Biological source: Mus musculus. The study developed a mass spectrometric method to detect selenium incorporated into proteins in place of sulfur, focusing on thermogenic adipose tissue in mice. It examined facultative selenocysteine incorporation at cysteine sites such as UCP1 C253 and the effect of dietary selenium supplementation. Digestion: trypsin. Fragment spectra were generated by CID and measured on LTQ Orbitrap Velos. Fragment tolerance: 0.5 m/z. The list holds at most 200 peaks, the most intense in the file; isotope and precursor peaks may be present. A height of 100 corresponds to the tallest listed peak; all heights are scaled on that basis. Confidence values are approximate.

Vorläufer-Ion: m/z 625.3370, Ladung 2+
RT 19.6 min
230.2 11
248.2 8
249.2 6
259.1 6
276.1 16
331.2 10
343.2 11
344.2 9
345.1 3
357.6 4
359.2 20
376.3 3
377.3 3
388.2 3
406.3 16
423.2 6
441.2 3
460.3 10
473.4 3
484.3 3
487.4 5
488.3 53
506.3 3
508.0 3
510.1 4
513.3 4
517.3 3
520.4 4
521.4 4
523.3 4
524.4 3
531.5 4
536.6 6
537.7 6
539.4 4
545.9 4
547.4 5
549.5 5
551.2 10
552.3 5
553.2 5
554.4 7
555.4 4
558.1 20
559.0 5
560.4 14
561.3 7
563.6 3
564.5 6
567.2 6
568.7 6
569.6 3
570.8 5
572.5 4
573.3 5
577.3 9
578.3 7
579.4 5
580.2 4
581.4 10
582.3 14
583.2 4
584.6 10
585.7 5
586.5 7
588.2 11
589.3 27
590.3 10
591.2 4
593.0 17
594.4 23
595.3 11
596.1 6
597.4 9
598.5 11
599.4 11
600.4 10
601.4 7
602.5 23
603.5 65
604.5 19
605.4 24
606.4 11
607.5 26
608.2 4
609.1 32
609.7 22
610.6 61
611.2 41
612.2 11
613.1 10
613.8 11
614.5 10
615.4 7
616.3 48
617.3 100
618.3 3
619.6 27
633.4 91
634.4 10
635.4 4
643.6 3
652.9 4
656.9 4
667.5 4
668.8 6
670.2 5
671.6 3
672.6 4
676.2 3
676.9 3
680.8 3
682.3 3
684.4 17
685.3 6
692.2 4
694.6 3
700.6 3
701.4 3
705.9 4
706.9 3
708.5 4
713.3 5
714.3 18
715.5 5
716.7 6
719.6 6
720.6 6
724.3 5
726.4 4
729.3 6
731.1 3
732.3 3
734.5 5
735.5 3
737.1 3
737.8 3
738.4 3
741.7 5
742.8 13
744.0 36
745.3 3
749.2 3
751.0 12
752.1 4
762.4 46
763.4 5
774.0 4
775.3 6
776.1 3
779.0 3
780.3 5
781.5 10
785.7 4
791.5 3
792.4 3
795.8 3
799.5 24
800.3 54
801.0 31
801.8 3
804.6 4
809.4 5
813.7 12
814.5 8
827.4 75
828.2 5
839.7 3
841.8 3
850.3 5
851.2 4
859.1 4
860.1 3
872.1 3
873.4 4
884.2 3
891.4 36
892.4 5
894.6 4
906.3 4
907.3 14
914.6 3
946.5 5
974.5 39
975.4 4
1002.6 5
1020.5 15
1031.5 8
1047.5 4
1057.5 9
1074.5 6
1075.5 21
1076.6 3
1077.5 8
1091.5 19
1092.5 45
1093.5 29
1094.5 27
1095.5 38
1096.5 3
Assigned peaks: 276.1 y2; 423.2 y3; 633.4 y5; 762.4 y6; 891.4 y7; 359.2 b1; 488.3 b2; 617.3 b3; 714.3 b4; 827.4 b5; 974.5 b6; 1075.5 b7; 873.4 y7-H2O; 809.4 b5-H2O; 1057.5 b7-H2O; 331.2 a1; 460.3 a2; 589.3 a3; 616.3 precursor-H2O 2+; 618.3 b3 13C; 634.4 y5 13C; 763.4 y6 13C; 828.2 b5 13C; 892.4 y7 13C; 975.4 b6 13C; 1076.6 b7 13C
Candidate peptides:
1) [TMT6plex]-EEEPIFTR (confident)
Modified residues: a TMT 6/10/11-plex tag on the N-terminus | Molecular formula: C53[13C]4H89N12[15N]O18 | Share of listed intensity explained: 30% | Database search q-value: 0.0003 | Organism: Mus musculus | Measured neutral mass: 1248.659 Da